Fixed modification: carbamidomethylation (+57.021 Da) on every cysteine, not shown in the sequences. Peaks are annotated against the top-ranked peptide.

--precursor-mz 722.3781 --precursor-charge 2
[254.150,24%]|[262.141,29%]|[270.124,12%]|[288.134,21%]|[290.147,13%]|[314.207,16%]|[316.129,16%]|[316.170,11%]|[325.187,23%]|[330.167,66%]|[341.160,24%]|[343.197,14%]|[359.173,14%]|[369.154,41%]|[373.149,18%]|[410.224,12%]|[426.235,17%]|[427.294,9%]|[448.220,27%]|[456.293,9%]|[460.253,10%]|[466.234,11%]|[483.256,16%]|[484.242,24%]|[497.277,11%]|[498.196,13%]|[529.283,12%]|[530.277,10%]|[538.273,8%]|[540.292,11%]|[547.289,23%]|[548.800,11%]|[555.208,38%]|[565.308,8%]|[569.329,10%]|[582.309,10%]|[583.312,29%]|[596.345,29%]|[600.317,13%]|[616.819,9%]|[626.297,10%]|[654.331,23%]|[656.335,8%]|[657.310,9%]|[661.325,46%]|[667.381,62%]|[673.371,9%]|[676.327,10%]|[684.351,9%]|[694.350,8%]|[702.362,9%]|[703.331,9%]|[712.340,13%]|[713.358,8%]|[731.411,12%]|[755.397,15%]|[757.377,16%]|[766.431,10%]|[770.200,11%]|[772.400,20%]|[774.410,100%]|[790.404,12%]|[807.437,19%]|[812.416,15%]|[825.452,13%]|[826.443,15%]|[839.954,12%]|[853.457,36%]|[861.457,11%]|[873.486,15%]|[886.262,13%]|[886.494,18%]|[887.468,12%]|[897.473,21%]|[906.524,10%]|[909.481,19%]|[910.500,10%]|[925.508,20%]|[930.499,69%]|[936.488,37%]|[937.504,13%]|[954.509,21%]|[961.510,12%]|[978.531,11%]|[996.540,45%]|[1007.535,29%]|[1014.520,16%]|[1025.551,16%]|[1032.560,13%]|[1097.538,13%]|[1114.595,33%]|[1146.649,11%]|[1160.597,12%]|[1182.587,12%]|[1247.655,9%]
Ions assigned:
330.167,b3
996.540,b11
1114.595,y12
583.312,b6
262.141,y3
448.220,y4
254.150,int VPG
484.242,b5
341.160,int AWT-18
325.187,int PGVA
772.400,y8-18
925.508,b10
426.235,int PGVAT
483.256,int PGVATG
755.397,b8
812.416,b9
359.173,int AWT
343.197,int ATGL
790.404,y8
861.457,y9
978.531,b11-18
466.234,b5-18
565.308,b6-18
Sequences that fit:
* TEVPGVATGLAWTAA	confident
Elemental formula: C65H102N16O21
Precursor error: +0.8 ppm
Share of listed intensity explained: 28%
Cleavage: one end was not made by the enzyme

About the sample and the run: The origin of the sample is Myxococcus xanthus DK 1622. Experimental condition: strain: DK1622 background; material: cells. Proteins were subjected to digestion with trypsin. Data were collected with HCD fragmentation on Orbitrap Exploris 480.